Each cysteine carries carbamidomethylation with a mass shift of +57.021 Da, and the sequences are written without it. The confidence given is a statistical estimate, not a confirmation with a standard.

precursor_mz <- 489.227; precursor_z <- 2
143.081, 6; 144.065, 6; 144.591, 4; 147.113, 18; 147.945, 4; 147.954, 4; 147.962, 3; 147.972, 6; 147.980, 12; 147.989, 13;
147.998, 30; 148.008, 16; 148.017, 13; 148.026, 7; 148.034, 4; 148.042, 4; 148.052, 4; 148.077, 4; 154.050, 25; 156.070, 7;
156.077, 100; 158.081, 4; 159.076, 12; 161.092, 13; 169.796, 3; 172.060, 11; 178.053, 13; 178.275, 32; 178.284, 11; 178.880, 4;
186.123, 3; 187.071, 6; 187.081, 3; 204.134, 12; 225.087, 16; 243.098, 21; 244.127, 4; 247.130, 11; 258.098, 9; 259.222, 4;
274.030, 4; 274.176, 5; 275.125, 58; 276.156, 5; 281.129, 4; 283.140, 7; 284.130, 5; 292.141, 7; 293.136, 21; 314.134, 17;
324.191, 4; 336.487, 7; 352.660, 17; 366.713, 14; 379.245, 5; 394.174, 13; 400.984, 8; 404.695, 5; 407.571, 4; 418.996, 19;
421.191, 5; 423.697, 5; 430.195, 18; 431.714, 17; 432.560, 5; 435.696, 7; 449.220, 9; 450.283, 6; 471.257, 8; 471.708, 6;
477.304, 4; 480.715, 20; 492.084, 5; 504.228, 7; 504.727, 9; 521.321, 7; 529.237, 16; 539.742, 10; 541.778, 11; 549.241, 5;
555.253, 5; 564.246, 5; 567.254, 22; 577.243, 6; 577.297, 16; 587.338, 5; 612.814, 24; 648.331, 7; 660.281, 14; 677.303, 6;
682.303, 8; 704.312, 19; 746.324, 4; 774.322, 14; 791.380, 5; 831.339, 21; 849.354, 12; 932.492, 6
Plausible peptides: {"DAARDMNGK": 0.99}
Theoretical neutral mass: 976.4396 Da | Share of listed intensity explained: 16% | Residues whose order the peaks leave open: A3-R4
Peak annotations:
147.113 y1
159.076 a2
186.123 y2-H2O
187.071 b2
204.134 y2
431.714 y8++
449.220 y4
480.715 parent-NH3++
529.237 b5
564.246 y5
660.281 b6
746.324 a7
774.322 b7
791.380 y7
831.339 b8

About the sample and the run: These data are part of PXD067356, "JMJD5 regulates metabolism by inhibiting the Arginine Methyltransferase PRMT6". The study's record names Homo sapiens and Mus musculus. Recorded for this sample: genotype: JMJD5 catalytically dead mutant. The digestion used trypsin. Acquired on Orbitrap Fusion Lumos with HCD.